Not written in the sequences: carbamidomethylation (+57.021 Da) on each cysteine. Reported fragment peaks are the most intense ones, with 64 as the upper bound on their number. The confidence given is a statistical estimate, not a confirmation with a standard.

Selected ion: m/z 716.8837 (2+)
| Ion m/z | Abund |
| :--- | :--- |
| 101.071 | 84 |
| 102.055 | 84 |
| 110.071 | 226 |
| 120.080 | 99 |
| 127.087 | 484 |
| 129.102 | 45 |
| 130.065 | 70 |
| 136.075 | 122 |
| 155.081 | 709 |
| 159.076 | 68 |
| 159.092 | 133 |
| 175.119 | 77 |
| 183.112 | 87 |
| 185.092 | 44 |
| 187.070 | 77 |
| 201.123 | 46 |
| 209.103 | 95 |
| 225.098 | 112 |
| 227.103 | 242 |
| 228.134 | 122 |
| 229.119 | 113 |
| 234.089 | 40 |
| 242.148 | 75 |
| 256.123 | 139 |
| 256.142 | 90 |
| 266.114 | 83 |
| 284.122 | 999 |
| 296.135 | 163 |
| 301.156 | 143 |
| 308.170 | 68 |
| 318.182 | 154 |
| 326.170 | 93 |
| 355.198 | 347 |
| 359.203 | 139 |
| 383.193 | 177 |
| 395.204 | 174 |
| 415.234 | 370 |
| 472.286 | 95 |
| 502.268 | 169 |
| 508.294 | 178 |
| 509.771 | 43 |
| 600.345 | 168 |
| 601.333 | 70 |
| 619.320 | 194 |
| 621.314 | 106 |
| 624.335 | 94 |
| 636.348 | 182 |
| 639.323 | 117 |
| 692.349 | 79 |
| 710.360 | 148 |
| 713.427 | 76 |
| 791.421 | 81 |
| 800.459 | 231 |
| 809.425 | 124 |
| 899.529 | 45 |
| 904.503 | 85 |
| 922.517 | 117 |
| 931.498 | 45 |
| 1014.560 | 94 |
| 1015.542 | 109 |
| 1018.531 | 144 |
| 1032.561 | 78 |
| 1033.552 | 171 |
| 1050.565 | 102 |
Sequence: GPEVQLVAHSPWL - very high, 99%
PTMs: none | Explained intensity: 72% | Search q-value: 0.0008 | Residues whose order the peaks leave open: G1-P2, W12-L13
Ions assigned:
ion	m/z
immonium Q	101.07
immonium E	102.06
immonium H	110.07
a2	127.09
b2	155.08
immonium W	159.09
SP internal	185.09
EV-CO internal	201.12
AH internal	209.10
HS internal	225.10
PE internal	227.10
VQ internal	228.13
EV internal	229.12
QL internal	242.15
b3-H2O	266.11
b3	284.12
AHS internal	296.14
VAH internal	308.17
y2	318.18
PEV internal	326.17
a4	355.20
b4	383.19
VAHS internal	395.20
y3	415.23
y4	502.27
b10²⁺	509.77
y5-H2O	621.31
b6	624.34
y5	639.32
y6-H2O	692.35
y6	710.36
y7-H2O	791.42
y7	809.43
y8-H2O	904.50
y8	922.52
b9	931.50
b10	1018.53
y9-H2O	1032.56
y9-NH3	1033.55
y9	1050.57

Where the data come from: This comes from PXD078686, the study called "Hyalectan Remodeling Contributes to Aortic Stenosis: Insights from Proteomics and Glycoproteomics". The material is from Homo sapiens. Conditions of this sample: material: aortic valve leaflet; extract: 4 M guanidine hydrochloride extract (core matrisome), deglycosylated. Protease: trypsin. Which instrument and fragmentation? Q Exactive HF and HCD.